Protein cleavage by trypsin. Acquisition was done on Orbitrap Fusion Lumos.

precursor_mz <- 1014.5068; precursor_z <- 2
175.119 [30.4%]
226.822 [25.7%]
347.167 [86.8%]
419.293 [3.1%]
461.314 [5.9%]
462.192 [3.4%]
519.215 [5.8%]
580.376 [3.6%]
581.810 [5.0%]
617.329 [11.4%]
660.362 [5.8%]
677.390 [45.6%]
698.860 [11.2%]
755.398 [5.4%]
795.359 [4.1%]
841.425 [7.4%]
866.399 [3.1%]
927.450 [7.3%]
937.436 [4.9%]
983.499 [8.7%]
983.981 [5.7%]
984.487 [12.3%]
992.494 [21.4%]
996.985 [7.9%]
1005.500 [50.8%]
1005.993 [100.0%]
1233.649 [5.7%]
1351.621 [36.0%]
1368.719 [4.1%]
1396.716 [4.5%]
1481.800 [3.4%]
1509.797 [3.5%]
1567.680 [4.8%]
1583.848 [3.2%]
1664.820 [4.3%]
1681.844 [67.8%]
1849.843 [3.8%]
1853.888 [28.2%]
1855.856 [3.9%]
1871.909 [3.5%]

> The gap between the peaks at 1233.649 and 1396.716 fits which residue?
For a gap of 163.067, the match is tyrosine (Y), with residue mass 163.063.

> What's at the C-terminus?
R, arginine.

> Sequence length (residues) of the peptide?
16 residues in total.

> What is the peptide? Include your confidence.
(+304.21)-RTDAQNTAAYIGN(+0.98)GDR (prob. 0.99)

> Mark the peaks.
{"y1": 175.12, "y3": 347.17, "y4": 462.19, "y5": 519.22, "y7": 795.36, "y8": 866.40, "y9": 937.44, "y13": 1351.62, "b1": 461.31, "b3": 677.39, "b8^2": 581.81, "b9": 1233.65, "b9^2": 617.33, "b10": 1396.72, "b10^2": 698.86, "b11": 1509.80, "b11^2": 755.40, "b13": 1681.84, "b13^2": 841.43, "b15": 1853.89, "b15^2": 927.45, "b3-17": 660.36, "b13-17": 1664.82, "a10": 1368.72, "a11": 1481.80, "precursor-18^2": 1005.50, "precursor-17^2": 1005.99}

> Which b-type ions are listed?
b1, b3, b8, b9, b10, b11, b13 and b15.